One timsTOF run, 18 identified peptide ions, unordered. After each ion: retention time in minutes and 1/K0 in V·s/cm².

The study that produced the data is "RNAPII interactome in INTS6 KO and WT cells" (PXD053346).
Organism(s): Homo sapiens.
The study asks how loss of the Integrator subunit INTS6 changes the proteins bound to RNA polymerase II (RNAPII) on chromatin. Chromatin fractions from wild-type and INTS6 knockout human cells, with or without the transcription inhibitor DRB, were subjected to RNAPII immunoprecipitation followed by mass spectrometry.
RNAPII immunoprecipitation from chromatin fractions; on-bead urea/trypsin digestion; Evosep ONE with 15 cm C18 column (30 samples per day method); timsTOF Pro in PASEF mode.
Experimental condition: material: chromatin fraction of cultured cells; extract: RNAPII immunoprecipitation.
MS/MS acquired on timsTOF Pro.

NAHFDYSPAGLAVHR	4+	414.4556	19.5	0.741
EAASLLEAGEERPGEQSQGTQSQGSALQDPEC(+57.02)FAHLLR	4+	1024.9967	32.3	0.996
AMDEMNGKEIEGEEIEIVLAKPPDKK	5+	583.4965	27.9	0.838
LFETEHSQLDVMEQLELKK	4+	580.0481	30.0	0.851
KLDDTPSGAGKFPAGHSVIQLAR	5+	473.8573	20.3	0.832
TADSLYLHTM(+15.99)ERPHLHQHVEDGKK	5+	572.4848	11.5	0.825
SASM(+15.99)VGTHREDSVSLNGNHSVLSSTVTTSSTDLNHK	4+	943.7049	17.6	1.136
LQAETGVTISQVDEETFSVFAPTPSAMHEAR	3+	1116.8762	37.0	1.110
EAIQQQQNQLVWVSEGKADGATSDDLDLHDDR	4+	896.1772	26.8	1.042
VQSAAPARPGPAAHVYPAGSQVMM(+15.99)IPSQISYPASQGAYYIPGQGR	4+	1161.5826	30.2	1.011
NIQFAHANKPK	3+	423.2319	8.6	0.713
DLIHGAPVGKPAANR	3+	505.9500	14.3	0.800
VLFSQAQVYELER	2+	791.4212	30.8	1.034
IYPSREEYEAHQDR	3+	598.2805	10.2	0.844
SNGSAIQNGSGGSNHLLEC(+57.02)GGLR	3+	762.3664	18.5	0.894
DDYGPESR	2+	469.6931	8.9	0.776
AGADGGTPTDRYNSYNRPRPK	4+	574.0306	9.2	0.764
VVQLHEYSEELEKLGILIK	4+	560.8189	37.3	0.854